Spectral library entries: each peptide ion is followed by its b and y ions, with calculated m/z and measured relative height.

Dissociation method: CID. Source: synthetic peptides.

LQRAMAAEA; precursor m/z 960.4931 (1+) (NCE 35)
• "398.2510","12" b3
• "469.2881","2" b4
• "600.3286","6" b5
• "671.3657","7" b6
• "719.3505","9" y7
• "742.4028","18" b7
• "847.4091","2" y8
• "871.4454","100" b8

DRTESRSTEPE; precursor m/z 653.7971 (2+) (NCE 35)
• "245.1132","7" y2
• "272.1353","2" b2
• "373.1830","1" b3
• "416.6990","2" b7(2+)
• "467.2229","1" b8(2+)
• "467.7093","1" y8(2+)
• "475.2035","3" y4
• "502.2256","9" b4
• "518.2331","2" y9(2+)
• "531.7441","46" b9(2+)
• "562.2355","1" y5
• "580.2706","8" b10(2+)
• "589.2576","12" b5
• "596.2836","100" y10(2+)
• "805.3687","18" y7
• "934.4113","2" y8
• "1035.4589","5" y9
• "1062.4811","5" b9
• "1159.5338","2" b10

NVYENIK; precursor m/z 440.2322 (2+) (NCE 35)
• "147.1128","7" y1
• "214.1186","2" b2
• "260.1969","4" y2
• "333.6765","39" y5(2+)
• "374.2398","100" y3
• "377.1819","34" b3
• "383.2107","46" y6(2+)
• "503.2824","4" y4
• "506.2245","30" b4
• "620.2675","39" b5
• "666.3457","28" y5
• "733.3515","2" b6
• "765.4141","5" y6

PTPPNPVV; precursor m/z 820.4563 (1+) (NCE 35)
• "507.2562","6" b5
• "525.3031","2" y5
• "604.3090","1" b6
• "622.3559","100" y6
• "703.3774","6" b7
• "723.4036","2" y7

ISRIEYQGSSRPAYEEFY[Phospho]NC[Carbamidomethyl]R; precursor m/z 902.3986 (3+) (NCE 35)
• "335.1496","5" y2
• "357.2245","4" b3
• "449.1925","3" y3
• "470.3085","2" b4
• "599.3511","12" b5
• "630.7232","8" y8(2+)
• "639.3335","39" b11(2+)
• "714.7681","7" y10(2+)
• "723.3784","4" b13(2+)
• "762.4145","5" b6
• "792.8187","3" y11(2+)
• "804.9101","9" b14(2+)
• "836.3347","12" y12(2+)
• "839.2906","3" y5
• "869.4314","100" b15(2+)
• "879.8507","2" y13(2+)
• "890.4730","16" b7
• "908.3615","1" y14(2+)
• "933.9527","3" b16(2+)
• "947.4945","4" b8
• "1007.4869","2" b17(2+)
• "1034.5265","5" b9
• "1053.9224","12" y16(2+)
• "1118.4437","2" y17(2+)
• "1121.5586","3" b10
• "1129.0017","7" b18(2+)
• "1174.9857","5" y18(2+)
• "1186.0232","2" b19(2+)
• "1253.0363","1" y19(2+)
• "1260.4391","6" y8
• "1266.0385","3" b20(2+)
• "1277.6597","1" b11
• "1331.4762","2" y9
• "1428.5291","19" y10

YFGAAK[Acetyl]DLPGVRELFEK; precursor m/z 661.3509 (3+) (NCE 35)
• "276.1554","2" y2
• "311.1390","5" b2
• "368.1605","4" b3
• "398.1872","2" b7(2+)
• "411.2294","4" y6(2+)
• "439.1976","2" b4
• "489.2744","2" y8(2+)
• "510.2347","2" b5
• "531.7664","2" b10(2+)
• "536.3079","2" y4
• "537.8007","7" y9(2+)
• "581.3006","3" b11(2+)
• "594.3428","14" y10(2+)
• "651.8563","38" y11(2+)
• "680.3402","4" b6
• "736.9090","15" y12(2+)
• "772.4276","24" y13(2+)
• "795.3672","5" b7
• "807.9461","9" y14(2+)
• "821.4516","1" y6
• "836.4568","100" y15(2+)
• "908.4512","2" b8
• "909.9911","8" y16(2+)
• "918.4700","3" b16(2+)
• "1062.5255","3" b10
• "1074.5942","1" y9

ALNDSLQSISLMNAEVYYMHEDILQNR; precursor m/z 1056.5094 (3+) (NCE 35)
• "322.1979","1" y5(2+)
• "414.1983","2" b4
• "417.2205","1" y3
• "501.2303","4" b5
• "530.3045","3" y4
• "578.2824","1" y9(2+)
• "614.3144","9" b6
• "643.3886","3" y5
• "659.8141","4" y10(2+)
• "741.3457","6" y11(2+)
• "742.3730","7" b7
• "758.4155","4" y6
• "790.8799","3" y12(2+)
• "829.4050","5" b8
• "855.4012","6" y13(2+)
• "887.4581","4" y7
• "890.9198","14" y14(2+)
• "942.4891","14" b9
• "947.9412","20" y15(2+)
• "1013.4615","34" y16(2+)
• "1024.5171","30" y8
• "1029.5211","3" b10
• "1070.0035","15" y17(2+)
• "1113.5195","100" y18(2+)
• "1141.0350","3" b20(2+)
• "1142.6052","4" b11
• "1155.5575","6" y9
• "1170.0615","28" y19(2+)
• "1205.5563","5" b21(2+)
• "1213.5776","47" y20(2+)
• "1273.6456","2" b12
• "1277.6069","41" y21(2+)
• "1318.6208","3" y10
• "1319.6118","4" b23(2+)
• "1334.1489","22" y22(2+)
• "1376.1538","2" b24(2+)
• "1377.6649","12" y23(2+)
• "1435.1783","8" y24(2+)
• "1440.1831","4" b25(2+)
• "1458.7257","4" b14
• "1481.6842","4" y11
• "1492.1998","7" y25(2+)
• "1497.2046","4" b26(2+)
• "1548.7419","1" y26(2+)
• "1580.7526","2" y12
• "1587.7683","1" b15
• "1686.8367","2" b16
• "1709.7952","1" y13
• "1780.8323","2" y14
• "1894.8752","1" y15

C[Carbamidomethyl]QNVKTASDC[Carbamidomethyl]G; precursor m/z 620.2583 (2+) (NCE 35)
• "236.0699","33" y2
• "289.0965","22" b2
• "315.6550","2" b5(2+)
• "351.0969","7" y3
• "369.6580","3" y7(2+)
• "401.6974","4" b7(2+)
• "403.1394","11" b3
• "438.1289","14" y4
• "445.2134","3" b8(2+)
• "476.2137","2" y9(2+)
• "502.2079","80" b4
• "502.7269","24" b9(2+)
• "509.1660","10" y5
• "540.2429","14" y10(2+)
• "582.7422","99" b10(2+)
• "610.2137","32" y6
• "630.3028","10" b5
• "731.3505","6" b6
• "738.3087","100" y7
• "802.3876","37" b7
• "837.3771","7" y8
• "889.4196","24" b8
• "951.4200","57" y9
• "1004.4466","49" b9

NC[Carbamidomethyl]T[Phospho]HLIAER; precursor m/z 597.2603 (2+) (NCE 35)
• "175.1190","12" y1
• "244.6450","3" y4(2+)
• "275.0808","13" b2
• "297.0805","2" b4(2+)
• "301.1870","1" y5(2+)
• "304.1616","16" y2
• "353.6226","1" b5(2+)
• "369.7165","18" y6(2+)
• "375.1987","100" y3
• "410.1646","2" b6(2+)
• "445.6831","4" b7(2+)
• "456.0948","13" b3
• "460.2235","7" y7(2+)
• "488.2827","68" y4
• "510.2044","3" b8(2+)
• "540.2388","94" y8(2+)
• "601.3668","9" y5
• "706.2379","32" b5
• "738.4257","40" y6
• "819.3219","44" b6
• "890.3590","11" b7
• "919.4397","11" y7
• "1019.4016","17" b8

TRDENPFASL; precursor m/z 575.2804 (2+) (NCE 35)
• "219.1339","25" y2
• "290.1711","4" y3
• "357.1643","2" b6(2+)
• "430.6985","3" b7(2+)
• "437.2395","1" y4
• "466.2170","20" b8(2+)
• "502.2256","5" b4
• "509.7331","100" b9(2+)
• "534.2922","23" y5
• "616.2686","22" b5
• "648.3351","1" y6
• "860.3897","16" b7
• "892.4047","2" y8
• "931.4268","54" b8
• "1018.4589","7" b9

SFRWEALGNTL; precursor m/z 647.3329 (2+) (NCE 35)
• "233.1496","7" y2
• "235.1077","1" b2
• "391.2088","5" b3
• "404.2140","6" y4
• "445.7296","2" b7(2+)
• "474.2403","2" b8(2+)
• "517.2980","15" y5
• "530.2827","11" y9(2+)
• "531.2618","5" b9(2+)
• "577.2881","4" b4
• "581.7856","100" b10(2+)
• "588.3351","17" y6
• "603.8170","15" y10(2+)
• "706.3307","11" b5
• "717.3777","3" y7
• "777.3679","16" b6
• "890.4519","41" b7
• "903.4570","5" y8
• "947.4734","7" b8
• "1059.5582","3" y9
• "1061.5164","12" b9
• "1162.5640","2" b10